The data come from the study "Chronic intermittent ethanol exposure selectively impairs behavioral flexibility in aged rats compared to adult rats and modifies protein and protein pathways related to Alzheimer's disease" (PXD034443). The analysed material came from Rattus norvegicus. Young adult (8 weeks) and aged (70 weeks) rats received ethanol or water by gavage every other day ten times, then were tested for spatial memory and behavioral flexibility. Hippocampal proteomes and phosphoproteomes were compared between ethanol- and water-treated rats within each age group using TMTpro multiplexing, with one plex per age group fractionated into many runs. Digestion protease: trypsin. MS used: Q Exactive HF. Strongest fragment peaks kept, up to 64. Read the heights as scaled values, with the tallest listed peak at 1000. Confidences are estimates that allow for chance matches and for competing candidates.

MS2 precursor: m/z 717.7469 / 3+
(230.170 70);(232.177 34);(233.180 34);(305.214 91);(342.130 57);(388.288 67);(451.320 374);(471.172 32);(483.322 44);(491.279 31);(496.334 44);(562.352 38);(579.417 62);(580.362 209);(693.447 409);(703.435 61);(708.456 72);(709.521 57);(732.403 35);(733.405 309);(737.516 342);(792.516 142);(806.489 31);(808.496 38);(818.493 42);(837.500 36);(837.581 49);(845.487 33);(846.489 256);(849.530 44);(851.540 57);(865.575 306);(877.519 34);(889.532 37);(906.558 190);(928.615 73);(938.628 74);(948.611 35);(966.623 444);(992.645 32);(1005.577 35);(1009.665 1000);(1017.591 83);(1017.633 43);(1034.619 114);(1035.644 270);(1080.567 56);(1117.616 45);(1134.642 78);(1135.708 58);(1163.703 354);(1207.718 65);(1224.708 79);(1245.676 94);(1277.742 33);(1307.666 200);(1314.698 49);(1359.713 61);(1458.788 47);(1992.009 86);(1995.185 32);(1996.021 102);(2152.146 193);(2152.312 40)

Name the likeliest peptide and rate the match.
* [TMTpro]-K[TMTpro]QTC[Trioxidation]QNVLEK[TMTpro]	0.90

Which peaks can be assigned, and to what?
966.623 b3, 693.447 y3, 451.320 y1, 737.516 b1, 865.575 b2, 580.362 y2, 906.558 y5, 792.516 y4, 1034.619 y6, 1245.676 b5, 305.214 cleaved tag, 1017.591 y6-NH3, 938.628 a3, 1359.713 b6, 709.521 a1, 837.581 a2, 1458.788 b7, 1117.616 b4, 562.352 y2-H2O, 889.532 y5-NH3, 948.611 b3-H2O

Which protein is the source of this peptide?
Unconventional myosin-Va (Myo5a, Q9QYF3), residues 724 to 733.

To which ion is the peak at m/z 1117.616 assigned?
The peak at m/z 1117.616 comes from b4, that is, the first 4 residues (KQTC), charge 1+.

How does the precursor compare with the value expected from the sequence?
Calculated m/z 717.7468 implies an error of +0.1 ppm.